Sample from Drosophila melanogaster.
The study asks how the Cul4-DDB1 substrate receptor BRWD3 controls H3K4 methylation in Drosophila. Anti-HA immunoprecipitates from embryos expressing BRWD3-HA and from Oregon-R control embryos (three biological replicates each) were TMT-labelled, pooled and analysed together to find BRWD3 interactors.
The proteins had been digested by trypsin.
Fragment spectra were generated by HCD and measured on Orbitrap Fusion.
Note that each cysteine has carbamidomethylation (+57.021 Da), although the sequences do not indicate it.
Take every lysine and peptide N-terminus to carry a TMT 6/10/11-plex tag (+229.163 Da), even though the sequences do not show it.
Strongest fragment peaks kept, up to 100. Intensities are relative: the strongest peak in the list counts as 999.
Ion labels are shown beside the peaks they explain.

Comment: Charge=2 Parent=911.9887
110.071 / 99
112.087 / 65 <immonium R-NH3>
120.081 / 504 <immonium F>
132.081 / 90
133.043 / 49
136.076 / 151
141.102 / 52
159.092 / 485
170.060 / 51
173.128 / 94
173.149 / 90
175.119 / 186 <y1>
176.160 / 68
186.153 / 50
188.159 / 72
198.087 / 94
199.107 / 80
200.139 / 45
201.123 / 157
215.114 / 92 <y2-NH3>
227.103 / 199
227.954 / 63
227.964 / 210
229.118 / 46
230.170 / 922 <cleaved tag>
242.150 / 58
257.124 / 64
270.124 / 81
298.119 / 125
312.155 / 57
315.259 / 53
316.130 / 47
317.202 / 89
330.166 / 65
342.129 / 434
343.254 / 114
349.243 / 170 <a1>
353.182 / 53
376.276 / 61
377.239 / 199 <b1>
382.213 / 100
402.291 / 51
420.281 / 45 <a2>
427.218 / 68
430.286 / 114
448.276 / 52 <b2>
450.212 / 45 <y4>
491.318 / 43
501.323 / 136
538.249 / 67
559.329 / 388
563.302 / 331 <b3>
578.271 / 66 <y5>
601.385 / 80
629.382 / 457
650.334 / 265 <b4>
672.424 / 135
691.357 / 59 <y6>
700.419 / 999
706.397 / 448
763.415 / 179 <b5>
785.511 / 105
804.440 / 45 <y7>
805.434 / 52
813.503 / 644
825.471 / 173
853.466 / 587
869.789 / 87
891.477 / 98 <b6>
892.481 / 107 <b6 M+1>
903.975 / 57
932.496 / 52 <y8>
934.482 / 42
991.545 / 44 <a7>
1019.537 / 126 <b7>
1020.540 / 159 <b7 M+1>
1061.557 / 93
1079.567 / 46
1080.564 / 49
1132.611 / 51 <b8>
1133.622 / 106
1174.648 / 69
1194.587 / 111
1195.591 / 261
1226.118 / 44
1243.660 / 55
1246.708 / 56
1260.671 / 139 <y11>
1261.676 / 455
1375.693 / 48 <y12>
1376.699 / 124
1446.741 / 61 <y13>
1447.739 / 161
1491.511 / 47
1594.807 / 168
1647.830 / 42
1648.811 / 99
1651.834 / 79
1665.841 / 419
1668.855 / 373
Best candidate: FADSLQQLLQSMGR
Confidence: 0.99
PTMs: only the fixed ones
Calculated monoisotopic mass: 1821.9610 Da
Mass error: +1.0 ppm
Bonds covered: 11 of 13
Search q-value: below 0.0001
Neutral mass: 1821.963 Da